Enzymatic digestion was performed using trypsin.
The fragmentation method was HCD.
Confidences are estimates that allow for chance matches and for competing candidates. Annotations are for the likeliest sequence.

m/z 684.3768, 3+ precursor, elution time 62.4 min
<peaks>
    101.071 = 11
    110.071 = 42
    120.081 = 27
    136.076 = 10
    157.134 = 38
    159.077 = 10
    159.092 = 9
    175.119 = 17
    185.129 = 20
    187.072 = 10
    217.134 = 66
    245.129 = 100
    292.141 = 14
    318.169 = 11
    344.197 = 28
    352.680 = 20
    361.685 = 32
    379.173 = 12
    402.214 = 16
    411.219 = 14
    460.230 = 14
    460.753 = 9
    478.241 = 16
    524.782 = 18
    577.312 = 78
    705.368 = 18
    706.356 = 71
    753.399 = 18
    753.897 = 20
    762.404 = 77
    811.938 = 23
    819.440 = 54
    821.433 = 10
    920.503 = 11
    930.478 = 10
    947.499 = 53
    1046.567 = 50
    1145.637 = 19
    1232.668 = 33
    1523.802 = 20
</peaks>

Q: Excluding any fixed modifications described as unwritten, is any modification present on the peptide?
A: No modifications to list.

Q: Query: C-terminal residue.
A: The residue is arginine (R).

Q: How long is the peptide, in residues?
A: Length: 19 residues.

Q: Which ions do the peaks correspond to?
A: 175.119 y1 +R, 577.312 y5, 706.356 y6 +E, 947.499 y8 +QI, 1046.567 y9 +V, 1145.637 y10 +V, 1523.802 y14, 762.404 y14²⁺, 811.938 y15²⁺ +V, 185.129 b2 +LA, 930.478 y8-NH3, 705.368 y13-NH3²⁺, 753.399 y14-H2O²⁺, 753.897 y14-NH3²⁺, 157.134 a2, 159.077 EG-CO internal, 187.072 EG internal, 217.134 PF-CO internal, 245.129 PF internal, 292.141 PGH internal, 344.197 PFV internal, 379.173 PGHS internal, 478.241 PGHSV internal, 101.071 immonium Q, 110.071 immonium H, 120.081 immonium F

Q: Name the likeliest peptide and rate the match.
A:
  LAPFVPGHSVVQIEGMLTR	secure, 99%

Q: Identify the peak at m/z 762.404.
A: Identity of m/z 762.404: y14²⁺ - the last 14 residues (PGHSVVQIEGMLTR), charge 2+.